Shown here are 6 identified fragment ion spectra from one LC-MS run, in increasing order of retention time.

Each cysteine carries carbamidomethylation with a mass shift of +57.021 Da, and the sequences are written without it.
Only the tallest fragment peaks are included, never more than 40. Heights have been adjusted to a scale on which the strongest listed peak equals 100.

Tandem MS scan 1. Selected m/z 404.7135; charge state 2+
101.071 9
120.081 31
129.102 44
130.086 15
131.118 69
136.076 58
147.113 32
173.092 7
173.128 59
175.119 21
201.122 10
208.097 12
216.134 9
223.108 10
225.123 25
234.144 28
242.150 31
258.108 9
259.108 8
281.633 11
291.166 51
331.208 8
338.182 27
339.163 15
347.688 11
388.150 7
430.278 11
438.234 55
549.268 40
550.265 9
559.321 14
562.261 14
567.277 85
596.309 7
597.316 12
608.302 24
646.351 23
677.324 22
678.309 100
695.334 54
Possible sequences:
1. LQEFGSK: 99%
Modifications: none; Elemental formula: C36H57N9O12
Peak identities:
101.071 9 imm Q
120.081 31 imm F
129.102 44 y1-H2O
130.086 15 y1-NH3
131.118 69 n/a
136.076 58 n/a
147.113 32 y1
173.092 7 n/a
173.128 59 n/a
175.119 21 n/a
201.122 10 n/a
208.097 12 n/a
216.134 9 y2-H2O
223.108 10 n/a
225.123 25 b2-NH3
234.144 28 y2
242.150 31 b2
258.108 9 int QE
259.108 8 n/a
281.633 11 n/a
291.166 51 y3
331.208 8 n/a
338.182 27 n/a
339.163 15 y6-H2O^2+
347.688 11 n/a
388.150 7 n/a
430.278 11 n/a
438.234 55 y4
549.268 40 y5-H2O
550.265 9 n/a
559.321 14 n/a
562.261 14 n/a
567.277 85 y5
596.309 7 n/a
597.316 12 n/a
608.302 24 n/a
646.351 23 n/a
677.324 22 y6-H2O
678.309 100 y6-NH3
695.334 54 y6

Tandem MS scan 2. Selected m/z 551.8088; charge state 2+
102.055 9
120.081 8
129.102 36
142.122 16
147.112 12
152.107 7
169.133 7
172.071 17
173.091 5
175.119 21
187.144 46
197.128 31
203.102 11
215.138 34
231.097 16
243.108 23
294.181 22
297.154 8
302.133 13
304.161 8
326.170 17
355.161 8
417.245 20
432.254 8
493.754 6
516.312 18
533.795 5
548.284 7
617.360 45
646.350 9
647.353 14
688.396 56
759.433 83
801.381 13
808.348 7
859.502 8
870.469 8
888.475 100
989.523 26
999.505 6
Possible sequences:
1. LTEAATVLER: 99%
Modifications: none; Elemental formula: C47H83N13O17
Peak identities:
102.055 9 imm E
120.081 8 n/a
129.102 36 n/a
142.122 16 n/a
147.112 12 n/a
152.107 7 n/a
169.133 7 n/a
172.071 17 n/a
173.091 5 int AT
175.119 21 y1
187.144 46 a2
197.128 31 b2-H2O
203.102 11 int TE-CO
215.138 34 b2
231.097 16 int TE
243.108 23 n/a
294.181 22 n/a
297.154 8 n/a
302.133 13 int TEA
304.161 8 y2
326.170 17 b3-H2O
355.161 8 n/a
417.245 20 y3
432.254 8 n/a
493.754 6 n/a
516.312 18 y4
533.795 5 n/a
548.284 7 n/a
617.360 45 y5
646.350 9 n/a
647.353 14 n/a
688.396 56 y6
759.433 83 y7
801.381 13 n/a
808.348 7 n/a
859.502 8 n/a
870.469 8 y8-H2O
888.475 100 y8
989.523 26 y9
999.505 6 n/a

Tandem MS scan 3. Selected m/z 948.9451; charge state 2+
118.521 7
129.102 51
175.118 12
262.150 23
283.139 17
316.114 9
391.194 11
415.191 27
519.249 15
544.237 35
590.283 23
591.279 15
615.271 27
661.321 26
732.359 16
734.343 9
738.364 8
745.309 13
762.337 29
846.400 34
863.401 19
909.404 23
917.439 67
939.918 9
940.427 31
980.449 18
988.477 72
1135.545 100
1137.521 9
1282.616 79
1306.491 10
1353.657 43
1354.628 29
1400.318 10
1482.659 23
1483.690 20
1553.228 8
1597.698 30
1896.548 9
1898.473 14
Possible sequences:
1. GNKDEAFFAANAAAQESR: 99%
Modifications: none; Elemental formula: C80H121N25O29
Peak identities:
118.521 7 n/a
129.102 51 n/a
175.118 12 y1
262.150 23 y2
283.139 17 b3-NH3
316.114 9 int DEA
391.194 11 y3
415.191 27 b4
519.249 15 y4
544.237 35 b5
590.283 23 y5
591.279 15 n/a
615.271 27 b6
661.321 26 y6
732.359 16 y7
734.343 9 a7
738.364 8 n/a
745.309 13 b7-NH3
762.337 29 b7
846.400 34 y8
863.401 19 y16^2+
909.404 23 b8
917.439 67 y9
939.918 9 n/a
940.427 31 prec-NH3^2+
980.449 18 b9
988.477 72 y10
1135.545 100 y11
1137.521 9 n/a
1282.616 79 y12
1306.491 10 n/a
1353.657 43 y13
1354.628 29 n/a
1400.318 10 n/a
1482.659 23 n/a
1483.690 20 n/a
1553.228 8 n/a
1597.698 30 y15
1896.548 9 n/a
1898.473 14 n/a

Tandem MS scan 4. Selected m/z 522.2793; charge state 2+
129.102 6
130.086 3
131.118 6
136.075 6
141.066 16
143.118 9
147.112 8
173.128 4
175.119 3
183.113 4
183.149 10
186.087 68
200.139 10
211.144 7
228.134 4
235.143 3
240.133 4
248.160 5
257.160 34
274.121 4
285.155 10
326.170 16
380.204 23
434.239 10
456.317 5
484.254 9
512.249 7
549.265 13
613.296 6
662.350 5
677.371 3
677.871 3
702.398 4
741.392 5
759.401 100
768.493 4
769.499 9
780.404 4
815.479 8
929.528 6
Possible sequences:
1. GGAVPIDWTK: 99%
Modifications: none; Elemental formula: C48H74N12O14
Peak identities:
129.102 6 y1-H2O
130.086 3 y1-NH3
131.118 6 n/a
136.075 6 n/a
141.066 16 n/a
143.118 9 n/a
147.112 8 y1
173.128 4 n/a
175.119 3 n/a
183.113 4 n/a
183.149 10 int PI-CO
186.087 68 b3
200.139 10 n/a
211.144 7 int PI
228.134 4 int GAV
235.143 3 n/a
240.133 4 n/a
248.160 5 y2
257.160 34 a4
274.121 4 n/a
285.155 10 b4
326.170 16 int PID
380.204 23 y6^2+
434.239 10 y3
456.317 5 n/a
484.254 9 n/a
512.249 7 int PIDW
549.265 13 y4
613.296 6 int PIDWT
662.350 5 y5
677.371 3 n/a
677.871 3 n/a
702.398 4 n/a
741.392 5 y6-H2O
759.401 100 y6
768.493 4 n/a
769.499 9 n/a
780.404 4 n/a
815.479 8 n/a
929.528 6 n/a

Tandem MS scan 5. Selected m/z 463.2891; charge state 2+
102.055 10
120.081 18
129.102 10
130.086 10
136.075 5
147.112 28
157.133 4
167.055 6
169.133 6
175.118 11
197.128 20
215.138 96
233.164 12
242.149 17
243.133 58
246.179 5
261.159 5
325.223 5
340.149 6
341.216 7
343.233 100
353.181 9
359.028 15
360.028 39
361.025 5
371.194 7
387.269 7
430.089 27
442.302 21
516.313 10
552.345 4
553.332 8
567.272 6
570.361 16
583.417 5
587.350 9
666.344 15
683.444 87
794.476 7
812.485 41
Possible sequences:
1. LELQVPVK: 99%
Modifications: none; Elemental formula: C43H76N10O12
Peak identities:
102.055 10 imm E
120.081 18 n/a
129.102 10 y1-H2O
130.086 10 y1-NH3
136.075 5 n/a
147.112 28 y1
157.133 4 n/a
167.055 6 n/a
169.133 6 int VP-CO
175.118 11 n/a
197.128 20 int VP
215.138 96 a2
233.164 12 n/a
242.149 17 int LQ
243.133 58 b2
246.179 5 y2
261.159 5 n/a
325.223 5 y3-H2O
340.149 6 n/a
341.216 7 int LQV
343.233 100 y3
353.181 9 int ELQ-H2O
359.028 15 n/a
360.028 39 n/a
361.025 5 n/a
371.194 7 int ELQ
387.269 7 n/a
430.089 27 n/a
442.302 21 y4
516.313 10 n/a
552.345 4 n/a
553.332 8 y5-NH3
567.272 6 n/a
570.361 16 y5
583.417 5 n/a
587.350 9 n/a
666.344 15 n/a
683.444 87 y6
794.476 7 y7-H2O
812.485 41 y7

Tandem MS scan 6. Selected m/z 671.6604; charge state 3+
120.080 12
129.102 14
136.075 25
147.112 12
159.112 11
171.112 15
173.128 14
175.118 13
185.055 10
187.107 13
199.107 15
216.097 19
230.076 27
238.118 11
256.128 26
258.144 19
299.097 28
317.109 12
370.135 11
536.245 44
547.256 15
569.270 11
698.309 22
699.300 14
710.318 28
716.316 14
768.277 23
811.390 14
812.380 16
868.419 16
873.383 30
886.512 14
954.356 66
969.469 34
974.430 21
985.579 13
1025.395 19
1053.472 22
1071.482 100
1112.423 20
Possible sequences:
1. NTNTGVEILPTYYNNGSR: 90%
Modifications: none; Elemental formula: C86H133N25O31
Peak identities:
120.080 12 n/a
129.102 14 n/a
136.075 25 imm Y
147.112 12 n/a
159.112 11 n/a
171.112 15 int PT-CO
173.128 14 n/a
175.118 13 y1
185.055 10 n/a
187.107 13 n/a
199.107 15 int PT
216.097 19 b2
230.076 27 n/a
238.118 11 n/a
256.128 26 n/a
258.144 19 int TGV
299.097 28 n/a
317.109 12 n/a
370.135 11 n/a
536.245 44 y9^2+
547.256 15 y5
569.270 11 b6-H2O
698.309 22 b7-H2O
699.300 14 n/a
710.318 28 y6
716.316 14 b7
768.277 23 n/a
811.390 14 b8-H2O
812.380 16 b8-NH3
868.419 16 n/a
873.383 30 y7
886.512 14 n/a
954.356 66 n/a
969.469 34 n/a
974.430 21 y8
985.579 13 n/a
1025.395 19 n/a
1053.472 22 y9-H2O
1071.482 100 y9
1112.423 20 n/a

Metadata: The origin of the sample is Marchantia polymorpha. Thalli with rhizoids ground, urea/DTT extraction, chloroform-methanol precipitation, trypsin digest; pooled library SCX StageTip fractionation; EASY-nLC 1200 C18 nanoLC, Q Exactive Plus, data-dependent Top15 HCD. Conditions of this sample: run type: fraction series; material: thallus with rhizoids; pooled conditions: Tak-1, Tak-2, Mpfer-1, Mpmri-1; extract: strong cation exchange fractionation; fraction: SCX fraction 6. Digested with trypsin. Mass spectrometer: Q Exactive Plus. Fragmentation method: HCD.